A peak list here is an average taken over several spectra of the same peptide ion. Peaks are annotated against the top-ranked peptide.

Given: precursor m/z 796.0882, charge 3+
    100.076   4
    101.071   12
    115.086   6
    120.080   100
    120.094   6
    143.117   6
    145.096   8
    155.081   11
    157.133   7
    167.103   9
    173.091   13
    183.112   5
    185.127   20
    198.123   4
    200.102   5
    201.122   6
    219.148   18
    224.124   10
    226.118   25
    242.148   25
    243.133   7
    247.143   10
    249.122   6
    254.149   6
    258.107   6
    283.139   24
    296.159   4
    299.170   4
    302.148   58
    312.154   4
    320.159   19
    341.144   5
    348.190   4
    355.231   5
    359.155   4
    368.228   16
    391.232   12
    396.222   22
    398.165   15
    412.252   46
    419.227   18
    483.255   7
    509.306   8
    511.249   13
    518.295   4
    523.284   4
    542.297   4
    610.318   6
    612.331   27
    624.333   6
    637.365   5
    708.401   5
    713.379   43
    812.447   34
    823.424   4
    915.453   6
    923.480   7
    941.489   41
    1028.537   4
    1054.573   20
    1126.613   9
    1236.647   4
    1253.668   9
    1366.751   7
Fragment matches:
imm(F) 120.08
int QGII 412.25
int PQG 283.14
int PQGI 396.22
b3 320.16
b4 419.23
int DPQG 398.17
b2 173.09
imm(Q) 101.07
a4 391.23
b2-H2O 155.08
a2 145.10
int PQGII 509.31
b9 915.45
int AEG 258.11
int DPQ 341.14
b5 518.30
b10 1028.54
int TAEG 359.16
int QGI 299.17
int VDP 312.15
int TFV 348.19
Proposed sequence: ATFVVDPQGIIQ(deam)AIEVTAEGIGR(cit), probability 90%
Modifications: deamidation on Q12 and citrullination on R23
Monoisotopic mass: 2385.2428 Da
Matched intensity: 40%
Organism: Escherichia coli
Residues whose order the peaks leave open: A1-T2, D6-G9, I11-R23

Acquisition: Sample source (organism): Escherichia coli. Which fragmentation method? HCD.